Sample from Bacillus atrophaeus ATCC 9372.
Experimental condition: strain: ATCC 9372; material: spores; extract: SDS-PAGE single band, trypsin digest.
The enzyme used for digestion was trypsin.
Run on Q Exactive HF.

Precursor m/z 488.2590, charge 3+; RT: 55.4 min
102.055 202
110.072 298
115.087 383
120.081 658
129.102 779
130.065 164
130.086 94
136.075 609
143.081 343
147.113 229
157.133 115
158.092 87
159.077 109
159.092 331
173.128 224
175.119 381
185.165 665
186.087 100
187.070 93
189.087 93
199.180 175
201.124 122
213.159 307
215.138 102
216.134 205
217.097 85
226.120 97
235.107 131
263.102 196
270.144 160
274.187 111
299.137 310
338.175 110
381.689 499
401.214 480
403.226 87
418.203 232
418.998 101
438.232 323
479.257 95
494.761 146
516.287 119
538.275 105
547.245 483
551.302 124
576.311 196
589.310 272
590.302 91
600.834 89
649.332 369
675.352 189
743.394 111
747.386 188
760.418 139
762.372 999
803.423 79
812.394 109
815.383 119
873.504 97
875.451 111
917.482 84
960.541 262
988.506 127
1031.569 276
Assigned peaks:
ion	m/z
y1	175.119
y5	576.311
y7	803.423
y8	917.482
y9	988.506
y9++	494.761
y10++	551.302
y11++	600.834
b2	263.102
y1-NH3	158.092
a2	235.107
imm(F)	120.081
Ranking:
- FDVIANQVGKTDR 0.99
Elemental formula: C63H103N19O21
Calculated mass: 1461.7576 Da
Share of listed intensity explained: 16%
Bond coverage: 7 of 12
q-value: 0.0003
Precursor neutral mass: 1461.755 Da
Order not fixed by the main ion series: F1-D2, Q7-V8, G9-D12